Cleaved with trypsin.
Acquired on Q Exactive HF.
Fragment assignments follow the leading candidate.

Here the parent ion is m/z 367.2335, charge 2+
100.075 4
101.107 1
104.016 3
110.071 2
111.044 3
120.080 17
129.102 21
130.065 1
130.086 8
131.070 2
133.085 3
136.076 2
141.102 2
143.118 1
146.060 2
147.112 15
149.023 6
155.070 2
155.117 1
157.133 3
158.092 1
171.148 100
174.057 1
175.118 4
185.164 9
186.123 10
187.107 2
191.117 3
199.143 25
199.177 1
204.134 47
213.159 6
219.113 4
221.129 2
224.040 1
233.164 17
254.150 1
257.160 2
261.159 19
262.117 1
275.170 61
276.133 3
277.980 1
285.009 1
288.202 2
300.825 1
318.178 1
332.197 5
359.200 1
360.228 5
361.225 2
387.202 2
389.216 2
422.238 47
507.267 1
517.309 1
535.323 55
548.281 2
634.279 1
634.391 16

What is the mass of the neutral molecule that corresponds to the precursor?
732.452 Da, obtained as 2 × (m/z − 1.00728).

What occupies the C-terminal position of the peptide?
The residue is lysine (K).

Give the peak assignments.
y1 (147.112); y2 (204.134); y3 (275.170); y4 (422.238); y5 (535.323); y6 (634.391); b2 (199.143); y1-H2O (129.102); y1-NH3 (130.086); y2-H2O (186.123); y2-NH3 (187.107); y3-H2O (257.160); a2 (171.148); int VI-CO (185.164); int FA-CO (191.117); int VI (213.159); int FA (219.113); int IF-CO (233.164); int IF (261.159); int FAG (276.133); int IFA (332.197); int VIF (360.228); int IFAG (389.216); K immonium (101.107); F immonium (120.080)

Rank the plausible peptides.
VVIFAGK (confidence 0.99)

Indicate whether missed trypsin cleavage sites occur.
Zero.